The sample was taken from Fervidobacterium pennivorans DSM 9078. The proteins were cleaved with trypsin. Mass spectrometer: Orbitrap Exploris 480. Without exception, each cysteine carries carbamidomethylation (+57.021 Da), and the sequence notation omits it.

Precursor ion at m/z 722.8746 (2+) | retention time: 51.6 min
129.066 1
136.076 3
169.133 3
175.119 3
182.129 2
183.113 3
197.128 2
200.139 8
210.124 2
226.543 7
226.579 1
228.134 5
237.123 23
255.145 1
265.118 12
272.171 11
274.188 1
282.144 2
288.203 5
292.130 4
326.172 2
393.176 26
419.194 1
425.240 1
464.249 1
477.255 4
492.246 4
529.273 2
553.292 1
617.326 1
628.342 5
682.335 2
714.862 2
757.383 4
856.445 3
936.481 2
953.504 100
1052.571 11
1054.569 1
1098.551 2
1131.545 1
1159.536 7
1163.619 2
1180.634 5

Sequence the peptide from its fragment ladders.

Precursor record: m/z 722.8746 | charge 2+ | neutral mass 1443.735 Da.

For the y series, read from the C-terminus and start from water plus a proton (19.018):
y1 175.119: +156.101 = R
y2 272.171: +97.052 = P
y4 529.273: +257.102 = maybe A + W, or C(+57.02) + P, or E + Q; order not shown
y5 628.342: +99.069 = V
y6 757.383: +129.041 = E
y7 856.445: +99.062 = V
y8 953.504: +97.059 = P
y9 1052.571: +99.067 = V
y10 1180.634: +128.063 = Q
Going from the last y ion to the whole peptide (MH+): 264.11 = maybe T + Y; order not shown

Take a proton (1.007) as the start and read the b series from the N-terminus:
b2 265.118: +264.111 = maybe T + Y; order not shown
b3 393.176: +128.058 = Q
b4 492.246: +99.070 = V

These steps get as far as [264.111]QVPVEV[257.102]PR, leaving the gaps open.

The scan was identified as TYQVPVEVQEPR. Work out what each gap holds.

TY accounts for the 264.111 gap (calc. 264.111).
QE accounts for the 257.102 gap (calc. 257.101).
The peptide's calculated mass is 1443.736 Da.

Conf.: 99%
Ion assignments: y_1 (175.119) | y_2 (272.171) | y_4 (529.273) | y_5 (628.342) | y_6 (757.383) | y_7 (856.445) | y_8 (953.504) | y_8++ (477.255) | y_9 (1052.571) | y_10 (1180.634) | b_2 (265.118) | b_3 (393.176) | b_4 (492.246) | y_2-NH3 (255.145) | y_8-NH3 (936.481) | a_2 (237.123) | a_4 (464.249) | int. VP-CO (169.133) | int. VP (197.128) | int. QV-CO (200.139) | int. QV (228.134) | int. YQ (292.130) | int. PVE (326.172) | int. VPVE (425.240) | imm Y (136.076)